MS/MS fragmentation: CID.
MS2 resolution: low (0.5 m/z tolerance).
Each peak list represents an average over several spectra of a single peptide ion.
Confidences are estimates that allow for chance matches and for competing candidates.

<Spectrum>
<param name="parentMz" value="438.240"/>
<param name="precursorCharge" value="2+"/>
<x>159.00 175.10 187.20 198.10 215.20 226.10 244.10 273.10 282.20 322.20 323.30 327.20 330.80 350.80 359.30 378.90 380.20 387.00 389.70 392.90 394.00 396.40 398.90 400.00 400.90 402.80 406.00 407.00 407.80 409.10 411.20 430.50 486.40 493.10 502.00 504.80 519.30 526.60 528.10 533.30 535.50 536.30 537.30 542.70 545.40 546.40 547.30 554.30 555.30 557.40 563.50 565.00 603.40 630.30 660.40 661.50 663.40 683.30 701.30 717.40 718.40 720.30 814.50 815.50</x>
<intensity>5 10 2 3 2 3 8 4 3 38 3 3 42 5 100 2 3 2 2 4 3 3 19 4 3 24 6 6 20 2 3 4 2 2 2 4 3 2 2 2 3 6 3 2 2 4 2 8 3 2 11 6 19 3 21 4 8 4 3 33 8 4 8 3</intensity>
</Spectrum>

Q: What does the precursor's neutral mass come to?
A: 874.465 Da, calculated as (m/z − 1.00728) × 2.

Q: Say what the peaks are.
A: y1 = 175.10, y2 = 322.20, y4 = 563.50, y5 = 660.40, y5²⁺ = 330.80, y6 = 717.40, y6²⁺ = 359.30, y7²⁺ = 402.80, b2 = 159.00, b6 = 554.30, b7 = 701.30, b3-H2O = 198.10, b6-H2O = 536.30, b7-H2O = 683.30, b6 13C = 555.30, y5 13C = 661.50, y6 13C = 718.40

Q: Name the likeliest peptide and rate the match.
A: ASGPQLFR
Estimated probability: 99%

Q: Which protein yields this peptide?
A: Probable T-complex protein 1 subunit theta (cct8, P78921), residues 8 to 15.

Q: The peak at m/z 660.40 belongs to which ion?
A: For m/z 660.40, the assignment is y5: the last 5 residues (PQLFR), charge 1+.

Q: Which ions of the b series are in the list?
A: b2, b6 and b7.

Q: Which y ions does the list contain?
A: y1, y2, y4, y5, y6 and y7.